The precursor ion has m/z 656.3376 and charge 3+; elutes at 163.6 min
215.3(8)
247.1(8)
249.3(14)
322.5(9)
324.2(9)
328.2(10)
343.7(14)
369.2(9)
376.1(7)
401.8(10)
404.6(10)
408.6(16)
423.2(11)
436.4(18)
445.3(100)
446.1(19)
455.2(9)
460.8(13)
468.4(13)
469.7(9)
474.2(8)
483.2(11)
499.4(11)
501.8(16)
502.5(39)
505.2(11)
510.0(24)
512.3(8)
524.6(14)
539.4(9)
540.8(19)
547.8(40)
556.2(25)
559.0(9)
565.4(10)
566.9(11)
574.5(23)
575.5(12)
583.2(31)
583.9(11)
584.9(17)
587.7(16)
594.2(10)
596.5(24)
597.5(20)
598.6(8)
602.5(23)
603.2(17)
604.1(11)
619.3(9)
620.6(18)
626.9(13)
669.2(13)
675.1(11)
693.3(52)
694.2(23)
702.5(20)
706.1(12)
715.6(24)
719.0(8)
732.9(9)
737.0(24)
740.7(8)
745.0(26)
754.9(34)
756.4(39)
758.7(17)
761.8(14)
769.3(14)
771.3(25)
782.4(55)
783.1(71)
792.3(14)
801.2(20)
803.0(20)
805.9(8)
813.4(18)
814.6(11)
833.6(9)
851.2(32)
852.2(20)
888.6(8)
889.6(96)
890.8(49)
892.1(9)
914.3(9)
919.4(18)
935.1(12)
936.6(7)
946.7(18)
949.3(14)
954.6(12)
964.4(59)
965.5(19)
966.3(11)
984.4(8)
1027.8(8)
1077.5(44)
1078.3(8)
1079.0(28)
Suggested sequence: LAMQEFMILPVGAENFR picked at isotope +1 (90%)
Monoisotopic mass: 1964.9852 Da
Share of listed intensity explained: 26%
From protein: Alpha-enolase (ENO1, Q9XSJ4)
Position in protein: 163-179
Observed mass: 1965.991 Da (M+1 peak)
Peaks accounted for:
445.3	y_8 2+
501.8	y_9 2+
539.4	b_9 2+
556.2	b_5-NH3
587.7	b_10 2+
693.3	y_6
694.2	y_6 iso1
761.8	y_13 2+
792.3	y_7
889.6	y_8
964.4	b_8
965.5	b_8 iso1
984.4	y_9-H2O
1077.5	b_9
1078.3	b_9 iso1

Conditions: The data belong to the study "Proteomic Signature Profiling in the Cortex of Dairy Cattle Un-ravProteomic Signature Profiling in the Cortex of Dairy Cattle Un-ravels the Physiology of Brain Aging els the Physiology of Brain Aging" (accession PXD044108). organism=Bos taurus. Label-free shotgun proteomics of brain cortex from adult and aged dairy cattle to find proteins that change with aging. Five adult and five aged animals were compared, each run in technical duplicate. Conditions of this sample: material: brain cortex; health: healthy; treatment: adult (7-12 years). The proteins underwent trypsin digestion. The spectra come from LTQ Orbitrap, and fragmentation was by CID. Fragments were measured at unit resolution, so match them within 0.5 m/z.